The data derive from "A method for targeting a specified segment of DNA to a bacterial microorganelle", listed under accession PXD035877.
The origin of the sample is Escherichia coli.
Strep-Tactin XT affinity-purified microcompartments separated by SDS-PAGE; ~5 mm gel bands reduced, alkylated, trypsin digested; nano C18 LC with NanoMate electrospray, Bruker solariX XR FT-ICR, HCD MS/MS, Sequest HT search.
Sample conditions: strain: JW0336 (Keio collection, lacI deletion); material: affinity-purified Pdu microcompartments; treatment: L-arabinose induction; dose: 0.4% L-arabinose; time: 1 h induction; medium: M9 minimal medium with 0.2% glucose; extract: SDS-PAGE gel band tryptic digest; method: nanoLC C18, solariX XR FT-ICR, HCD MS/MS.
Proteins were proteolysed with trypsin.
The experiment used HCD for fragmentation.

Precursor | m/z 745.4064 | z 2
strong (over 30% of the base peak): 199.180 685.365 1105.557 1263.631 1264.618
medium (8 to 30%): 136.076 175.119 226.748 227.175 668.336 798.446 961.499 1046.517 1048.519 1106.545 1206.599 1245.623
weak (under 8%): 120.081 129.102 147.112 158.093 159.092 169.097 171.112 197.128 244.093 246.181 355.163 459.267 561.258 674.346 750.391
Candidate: IIGTGSYLPE[Carbamidomethyl]QVR
How sure: low, 50%
Precursor neutral mass: 1488.798 Da
Explained peaks: y1 (175.119), y5 (685.365), y6 (798.446), y7 (961.499), y9 (1105.557), y10 (1206.599), y11 (1263.631), b2 (227.175), y1-NH3 (158.093), y5-NH3 (668.336), y11-H2O (1245.623), b7-H2O (674.346), a2 (199.180), int IG (171.112), imm. Y (136.076)